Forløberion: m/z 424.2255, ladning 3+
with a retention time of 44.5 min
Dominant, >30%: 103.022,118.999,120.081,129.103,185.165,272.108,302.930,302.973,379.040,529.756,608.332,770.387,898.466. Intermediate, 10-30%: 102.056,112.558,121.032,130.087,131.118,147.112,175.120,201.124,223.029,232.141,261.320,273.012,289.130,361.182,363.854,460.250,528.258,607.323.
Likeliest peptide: VIC(cam)KYFVEGR
Probability: 99%
Molecular formula: C58H91N15O15S
Error: +0.5 ppm
Share of listed intensity explained: 38%
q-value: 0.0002
Protein match: Zinc finger CCCH domain-containing protein 4 (ZC3H4, Q9UPT8)
Location: 394-403
Species: Homo sapiens
Fragment assignments: 185.165 = a2, 770.387 = y6, 529.756 = y8++, 120.081 = imm(F), 898.466 = y7, 460.250 = y4, 607.323 = y5, 232.141 = y2, 175.120 = y1, 361.182 = y3, 102.056 = imm(E)

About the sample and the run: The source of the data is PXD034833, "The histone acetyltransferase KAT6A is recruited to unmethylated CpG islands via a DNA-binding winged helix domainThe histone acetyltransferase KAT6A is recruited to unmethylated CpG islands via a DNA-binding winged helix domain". Sampled organism(s): Homo sapiens. The sample: strain: HEK293; material: cells; extract: FLAG immunoprecipitation. Digested with trypsin. Setup: Q Exactive HF, HCD.